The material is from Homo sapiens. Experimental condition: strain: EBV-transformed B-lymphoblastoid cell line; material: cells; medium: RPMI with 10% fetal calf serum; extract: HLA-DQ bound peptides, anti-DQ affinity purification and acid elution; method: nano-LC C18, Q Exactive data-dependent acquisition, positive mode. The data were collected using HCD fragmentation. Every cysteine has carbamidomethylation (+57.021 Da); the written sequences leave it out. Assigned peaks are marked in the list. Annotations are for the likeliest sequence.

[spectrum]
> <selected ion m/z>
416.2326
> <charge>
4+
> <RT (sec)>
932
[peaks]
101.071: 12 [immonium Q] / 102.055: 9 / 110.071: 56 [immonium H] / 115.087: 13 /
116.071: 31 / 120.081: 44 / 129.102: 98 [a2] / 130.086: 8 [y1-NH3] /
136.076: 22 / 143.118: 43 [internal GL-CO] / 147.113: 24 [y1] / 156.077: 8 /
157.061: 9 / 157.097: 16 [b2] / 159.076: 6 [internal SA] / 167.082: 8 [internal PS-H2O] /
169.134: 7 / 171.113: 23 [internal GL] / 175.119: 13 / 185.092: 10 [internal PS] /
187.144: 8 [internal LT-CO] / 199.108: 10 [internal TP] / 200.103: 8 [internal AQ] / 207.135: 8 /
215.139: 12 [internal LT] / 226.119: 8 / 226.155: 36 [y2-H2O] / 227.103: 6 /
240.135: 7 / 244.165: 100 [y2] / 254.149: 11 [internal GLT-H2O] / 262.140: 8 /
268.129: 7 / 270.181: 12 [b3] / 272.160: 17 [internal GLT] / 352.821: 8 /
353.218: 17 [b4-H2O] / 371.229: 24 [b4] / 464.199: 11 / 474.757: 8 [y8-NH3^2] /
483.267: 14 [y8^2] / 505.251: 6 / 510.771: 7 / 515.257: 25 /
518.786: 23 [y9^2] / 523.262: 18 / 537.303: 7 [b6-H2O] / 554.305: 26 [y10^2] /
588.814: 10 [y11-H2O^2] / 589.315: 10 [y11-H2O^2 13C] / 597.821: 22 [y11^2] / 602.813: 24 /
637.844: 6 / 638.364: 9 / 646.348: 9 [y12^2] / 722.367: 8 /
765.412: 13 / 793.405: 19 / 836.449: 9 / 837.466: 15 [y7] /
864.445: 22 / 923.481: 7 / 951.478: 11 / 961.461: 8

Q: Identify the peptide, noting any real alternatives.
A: VGLTPSAAQTARQHPK [99%]

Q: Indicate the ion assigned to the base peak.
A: The peak at m/z 244.165 is assigned to y2, which represents the last 2 residues (PK), charge 1+.